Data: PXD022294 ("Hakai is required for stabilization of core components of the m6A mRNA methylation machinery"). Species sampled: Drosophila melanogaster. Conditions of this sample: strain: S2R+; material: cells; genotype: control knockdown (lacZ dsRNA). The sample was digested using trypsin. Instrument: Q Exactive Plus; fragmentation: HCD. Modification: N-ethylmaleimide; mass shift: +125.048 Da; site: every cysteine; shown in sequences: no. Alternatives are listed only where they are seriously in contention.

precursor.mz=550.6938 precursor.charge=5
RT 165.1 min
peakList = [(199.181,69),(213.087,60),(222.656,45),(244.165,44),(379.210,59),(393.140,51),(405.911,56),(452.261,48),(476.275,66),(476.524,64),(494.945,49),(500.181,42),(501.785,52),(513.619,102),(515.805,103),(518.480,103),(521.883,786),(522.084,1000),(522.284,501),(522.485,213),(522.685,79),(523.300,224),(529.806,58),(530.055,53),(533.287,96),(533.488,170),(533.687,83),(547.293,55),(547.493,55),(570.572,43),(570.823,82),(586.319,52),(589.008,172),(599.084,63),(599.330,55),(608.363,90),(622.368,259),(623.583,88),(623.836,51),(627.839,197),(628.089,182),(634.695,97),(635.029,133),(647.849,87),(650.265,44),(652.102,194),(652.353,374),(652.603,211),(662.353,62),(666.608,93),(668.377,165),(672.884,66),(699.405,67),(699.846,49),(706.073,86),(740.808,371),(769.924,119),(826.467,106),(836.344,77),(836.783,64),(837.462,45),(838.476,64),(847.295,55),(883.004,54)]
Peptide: SGPDNYLTHLIGHEGKGSILSELRR - high
PTMs: none
Theoretical neutral mass: 2748.4307 Da
Error: +0.7 ppm
Explained intensity: 53%
Bonds covered: 13 of 24
Protein match: Insulin-degrading enzyme (Ide, P22817)
Neutral mass: 2748.433 Da
What each peak is: {"222.656": "y3^2+", "515.805": "y9^2+", "608.363": "y11^2+", "405.911": "y11^3+", "672.884": "y12^2+", "769.924": "y14^2+", "513.619": "y14^3+", "826.467": "y15^2+", "883.004": "y16^2+", "589.008": "y16^3+", "634.695": "y17^3+", "668.377": "y18^3+", "706.073": "y19^3+", "836.783": "y22^3+", "521.883": "y23^5+", "533.287": "y24^5+", "547.293": "precursor-NH3^5+", "522.084": "y23^5+ M+1", "522.284": "y23^5+ M+2", "522.485": "y23^5+ M+3", "533.488": "y24^5+ M+1", "533.687": "y24^5+ M+2", "547.493": "precursor-NH3^5+ M+1", "635.029": "y17^3+ M+1"}